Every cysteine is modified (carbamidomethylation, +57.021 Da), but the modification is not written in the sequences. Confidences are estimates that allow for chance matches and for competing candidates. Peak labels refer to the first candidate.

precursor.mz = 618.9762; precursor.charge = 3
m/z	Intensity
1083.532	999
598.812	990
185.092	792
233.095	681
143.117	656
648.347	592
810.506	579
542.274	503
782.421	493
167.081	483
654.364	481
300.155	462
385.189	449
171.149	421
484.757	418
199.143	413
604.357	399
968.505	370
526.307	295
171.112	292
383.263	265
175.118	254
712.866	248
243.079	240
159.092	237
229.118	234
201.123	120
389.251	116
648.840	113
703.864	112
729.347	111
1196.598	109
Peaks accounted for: 175.118 y1; 389.251 y3; 526.307 y4; 654.364 y5; 782.421 y6; 968.505 y7; 484.757 y7^2; 1083.532 y8; 542.274 y8^2; 598.812 y9^2; 648.347 y10^2; 712.866 y11^2; 703.864 y11-H2O^2; 243.079 b2-H2O; 233.095 a2; 143.117 int GL-CO; 171.112 int GL; 201.123 int EV-CO; 229.118 int EV; 300.155 int GLE; 159.092 Imm-W
First choice: EMGLEVIDWQQHTLR
Assignment confidence: leaning
Alternatives: EMGLEVLDWQQHTLR [doubtful]
These differ only by I and L, which have the same mass.

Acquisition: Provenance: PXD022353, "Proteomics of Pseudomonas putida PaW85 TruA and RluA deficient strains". The sample was taken from Pseudomonas putida KT2440. Sample details: strain: PaW85 (KT2440 isogenic); material: whole cells; genotype: truA deletion; medium: M9 glucose + casamino acids; time: mid-log phase. Cleaved with trypsin. Acquisition was done on LTQ Orbitrap XL.